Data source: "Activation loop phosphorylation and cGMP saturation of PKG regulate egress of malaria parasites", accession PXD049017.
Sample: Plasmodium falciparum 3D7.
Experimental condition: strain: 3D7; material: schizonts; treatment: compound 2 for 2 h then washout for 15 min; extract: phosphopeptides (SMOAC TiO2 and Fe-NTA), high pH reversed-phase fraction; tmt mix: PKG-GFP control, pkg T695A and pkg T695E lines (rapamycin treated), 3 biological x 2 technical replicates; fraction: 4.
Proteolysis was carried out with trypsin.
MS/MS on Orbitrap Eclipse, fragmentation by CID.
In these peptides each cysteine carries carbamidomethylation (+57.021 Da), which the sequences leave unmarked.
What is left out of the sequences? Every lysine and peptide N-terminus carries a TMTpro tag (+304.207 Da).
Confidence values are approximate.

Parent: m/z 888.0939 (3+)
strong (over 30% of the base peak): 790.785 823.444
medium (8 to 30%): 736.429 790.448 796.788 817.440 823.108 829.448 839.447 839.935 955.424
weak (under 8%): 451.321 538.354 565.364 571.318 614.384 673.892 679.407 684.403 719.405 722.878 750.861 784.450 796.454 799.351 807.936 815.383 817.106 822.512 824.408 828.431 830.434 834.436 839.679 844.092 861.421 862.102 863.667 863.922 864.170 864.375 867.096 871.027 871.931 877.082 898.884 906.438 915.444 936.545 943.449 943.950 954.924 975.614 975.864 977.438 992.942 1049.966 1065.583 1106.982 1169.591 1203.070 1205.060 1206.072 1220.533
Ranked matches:
* EHIM[Oxidation]INNS[Phospho]EEESIGNNK, 99%
Modifications: oxidation on M4 and phosphorylation on S8
Monoisotopic mass: 2661.2603 Da
Error: -0.1 ppm
Matched intensity: 16%
Bonds covered: 8 of 16
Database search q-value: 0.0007
From protein: GYF domain-containing protein (PF3D7_1031600, Q8IJ89)
Protein positions: 607-623
Species: Plasmodium falciparum
Observed mass: 2661.260 Da
Order not shown by the fragments: E1-H2, M4-E10, S12-I13
Ion assignments:
736.43,y4
955.42,b13-NH3^2+
451.32,y1
936.55,y6
954.92,b13-H2O^2+
679.41,y3
565.36,y2
943.95,b14-H3PO4^2+ isotope
1065.58,y7
799.35,b10^2+
719.41,y4-NH3
943.45,b14-H3PO4^2+
684.40,b3
571.32,b2